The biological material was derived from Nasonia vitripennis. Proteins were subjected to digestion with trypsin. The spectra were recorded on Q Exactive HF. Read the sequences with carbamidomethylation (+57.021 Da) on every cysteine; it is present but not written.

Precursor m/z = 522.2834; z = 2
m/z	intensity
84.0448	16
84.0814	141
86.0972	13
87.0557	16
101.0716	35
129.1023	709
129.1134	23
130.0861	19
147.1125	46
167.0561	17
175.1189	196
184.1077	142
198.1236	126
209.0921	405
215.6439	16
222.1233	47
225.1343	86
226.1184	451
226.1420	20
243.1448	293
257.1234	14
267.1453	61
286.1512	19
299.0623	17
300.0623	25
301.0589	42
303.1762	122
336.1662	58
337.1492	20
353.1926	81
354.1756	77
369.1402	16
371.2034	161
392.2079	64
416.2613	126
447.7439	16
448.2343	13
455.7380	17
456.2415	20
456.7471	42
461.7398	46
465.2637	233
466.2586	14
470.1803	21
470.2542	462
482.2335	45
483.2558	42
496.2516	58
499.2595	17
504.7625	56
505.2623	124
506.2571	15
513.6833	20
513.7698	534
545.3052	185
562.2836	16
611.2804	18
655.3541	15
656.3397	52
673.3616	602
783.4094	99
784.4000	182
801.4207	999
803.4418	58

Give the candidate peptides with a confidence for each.
NKQQELQR
Assignment confidence: near certain
Alternative assignments: nothing close

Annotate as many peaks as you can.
{"801.4207": "y6", "673.3616": "y5", "513.7698": "p-NH3^2+", "226.1184": "b2-NH3", "243.1448": "b2", "465.2637": "y7^2+", "175.1189": "y1", "545.3052": "y4", "784.4000": "y6-NH3", "371.2034": "b3", "84.0814": "K-NH3 immonium", "416.2613": "y3", "303.1762": "y2", "783.4094": "y6-H2O", "225.1343": "b2-H2O", "353.1926": "b3-H2O", "354.1756": "b3-NH3", "392.2079": "y6-H2O^2+", "656.3397": "y5-NH3", "482.2335": "b4-NH3", "456.7471": "y7-NH3^2+", "101.0716": "Q immonium", "129.1134": "R immonium", "286.1512": "y2-NH3", "611.2804": "b5-NH3", "499.2595": "b4", "87.0557": "a1", "84.0448": "E-H2O immonium", "655.3541": "y5-H2O", "257.1234": "int(QQ)", "86.0972": "L/I immonium"}

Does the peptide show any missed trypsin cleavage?
The count is 1, after K2.

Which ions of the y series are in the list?
y1, y2, y3, y4, y5, y6 and y7.